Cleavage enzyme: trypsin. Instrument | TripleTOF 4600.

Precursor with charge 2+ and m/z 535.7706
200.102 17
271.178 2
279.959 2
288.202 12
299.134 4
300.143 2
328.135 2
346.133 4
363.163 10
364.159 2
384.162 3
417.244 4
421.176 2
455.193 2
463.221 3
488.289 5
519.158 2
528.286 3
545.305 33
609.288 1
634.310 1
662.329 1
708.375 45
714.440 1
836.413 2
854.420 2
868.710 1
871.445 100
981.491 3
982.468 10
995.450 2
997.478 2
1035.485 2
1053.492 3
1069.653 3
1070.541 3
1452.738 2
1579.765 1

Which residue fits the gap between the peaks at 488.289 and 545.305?
The separation is 57.016, consistent with glycine (G) at residue mass 57.021.

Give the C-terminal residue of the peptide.
Arginine, i.e. R.

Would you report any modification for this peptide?
No modification to report.

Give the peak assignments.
[(288.202, "y(2)+ +IR"), (417.244, "y(3)+ +E"), (488.289, "y(4)+ +A"), (545.305, "y(5)+ +G"), (708.375, "y(6)+ +Y"), (871.445, "y(7)+ +Y"), (200.102, "b(2)+ +AQ"), (363.163, "b(3)+ +Y"), (271.178, "y(2)-NH3+"), (528.286, "y(5)-NH3+"), (854.420, "y(7)-NH3+"), (981.491, "y(8)-H2O+"), (982.468, "y(8)-NH3+"), (346.133, "b(3)-NH3+"), (455.193, "internal QYY")]

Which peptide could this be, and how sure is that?
AQYYGAEIR
Conf.: very strong
Close rivals: -